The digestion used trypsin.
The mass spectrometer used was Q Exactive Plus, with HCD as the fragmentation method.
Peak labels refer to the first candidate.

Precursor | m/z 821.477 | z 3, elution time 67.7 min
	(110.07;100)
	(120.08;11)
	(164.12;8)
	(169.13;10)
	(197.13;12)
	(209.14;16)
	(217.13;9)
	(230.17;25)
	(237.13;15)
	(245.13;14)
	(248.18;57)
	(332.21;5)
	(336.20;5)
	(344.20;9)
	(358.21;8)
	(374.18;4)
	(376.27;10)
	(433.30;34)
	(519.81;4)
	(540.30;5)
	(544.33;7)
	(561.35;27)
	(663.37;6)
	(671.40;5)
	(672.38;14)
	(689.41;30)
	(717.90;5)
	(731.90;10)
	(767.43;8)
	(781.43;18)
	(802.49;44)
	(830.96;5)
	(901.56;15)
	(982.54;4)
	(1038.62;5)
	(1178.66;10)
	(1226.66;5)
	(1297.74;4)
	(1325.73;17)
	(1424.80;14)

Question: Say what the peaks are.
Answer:
m/z 110.07: imm H
m/z 120.08: imm F
m/z 209.14: internal VH-CO
m/z 217.13: internal PF-CO
m/z 230.17: cleaved tag
m/z 237.13: internal VH
m/z 245.13: internal PF
m/z 336.20: internal VHV
m/z 358.21: internal PFI
m/z 376.27: y1
m/z 433.30: y2
m/z 519.81: y7++
m/z 544.33: y3-NH3
m/z 561.35: y3
m/z 671.40: y4-H2O
m/z 672.38: y4-NH3
m/z 689.41: y4
m/z 781.43: b11++
m/z 802.49: y5
m/z 830.96: b12++
m/z 901.56: y6
m/z 1038.62: y7
m/z 1178.66: b8
m/z 1297.74: a9
m/z 1325.73: b9
m/z 1424.80: b10

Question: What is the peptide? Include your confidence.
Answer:
* (tmt)-VPFILTYDFVHVIQQGK(tmt) (high)

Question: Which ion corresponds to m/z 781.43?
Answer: The peak at m/z 781.43 is the ion b11++, which here means the first 11 residues (VPFILTYDFVH), charge 2+.